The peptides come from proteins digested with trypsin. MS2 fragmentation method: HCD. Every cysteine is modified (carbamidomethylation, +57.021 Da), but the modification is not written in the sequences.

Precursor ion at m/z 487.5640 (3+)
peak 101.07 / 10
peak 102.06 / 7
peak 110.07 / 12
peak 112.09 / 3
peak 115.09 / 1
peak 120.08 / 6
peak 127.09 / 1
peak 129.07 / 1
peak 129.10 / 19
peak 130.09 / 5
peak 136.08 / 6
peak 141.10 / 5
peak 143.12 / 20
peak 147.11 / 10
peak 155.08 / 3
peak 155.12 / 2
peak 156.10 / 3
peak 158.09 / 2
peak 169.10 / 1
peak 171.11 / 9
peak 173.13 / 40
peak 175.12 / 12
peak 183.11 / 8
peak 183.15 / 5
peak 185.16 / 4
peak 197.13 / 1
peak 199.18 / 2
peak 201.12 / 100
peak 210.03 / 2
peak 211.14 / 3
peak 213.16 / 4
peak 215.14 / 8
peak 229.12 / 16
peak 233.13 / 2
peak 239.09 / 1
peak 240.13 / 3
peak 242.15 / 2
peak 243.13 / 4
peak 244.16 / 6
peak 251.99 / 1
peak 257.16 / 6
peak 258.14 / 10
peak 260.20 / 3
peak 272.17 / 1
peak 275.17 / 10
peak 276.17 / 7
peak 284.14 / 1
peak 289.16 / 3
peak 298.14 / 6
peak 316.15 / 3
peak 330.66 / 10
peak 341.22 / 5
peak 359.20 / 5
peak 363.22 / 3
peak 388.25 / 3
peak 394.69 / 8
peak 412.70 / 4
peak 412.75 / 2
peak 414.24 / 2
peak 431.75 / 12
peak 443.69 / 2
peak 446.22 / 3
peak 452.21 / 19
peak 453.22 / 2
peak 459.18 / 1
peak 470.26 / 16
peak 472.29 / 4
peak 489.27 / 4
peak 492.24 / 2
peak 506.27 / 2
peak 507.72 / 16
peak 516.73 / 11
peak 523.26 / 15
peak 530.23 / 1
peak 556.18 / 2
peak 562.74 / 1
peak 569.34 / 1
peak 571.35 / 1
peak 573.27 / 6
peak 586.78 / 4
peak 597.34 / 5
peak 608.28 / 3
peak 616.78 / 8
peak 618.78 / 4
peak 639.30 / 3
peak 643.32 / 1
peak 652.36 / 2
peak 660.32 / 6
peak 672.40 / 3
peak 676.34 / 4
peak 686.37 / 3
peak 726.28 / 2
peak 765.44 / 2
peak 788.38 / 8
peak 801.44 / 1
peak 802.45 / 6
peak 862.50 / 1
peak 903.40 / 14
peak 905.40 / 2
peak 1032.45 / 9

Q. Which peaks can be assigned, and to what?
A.
175.12	y1
289.16	y2
523.26	y4
660.32	y5
330.66	y5++
788.38	y7
394.69	y7++
903.40	y8
452.21	y8++
1032.45	y9
516.73	y9++
573.27	y10++
616.78	y11++
229.12	b2
316.15	b3
158.09	y1-NH3
443.69	y8-NH3++
507.72	y9-H2O++
298.14	b3-H2O
201.12	a2
101.07	int(GA-CO)
129.07	int(GA)
215.14	int(LE-CO)
243.13	int(LE)
102.06	immonium E
110.07	immonium H
112.09	immonium R-NH3
136.08	immonium Y

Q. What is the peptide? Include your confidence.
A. DLSLEN[+0.9840]GAHAYNR
Estimated confidence: 0.99

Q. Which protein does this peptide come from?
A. DNA (cytosine-5)-methyltransferase 1 (DNMT1, P26358), residues 89 to 101.

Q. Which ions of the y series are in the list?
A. y1, y2, y4, y5, y7, y8, y9, y10 and y11.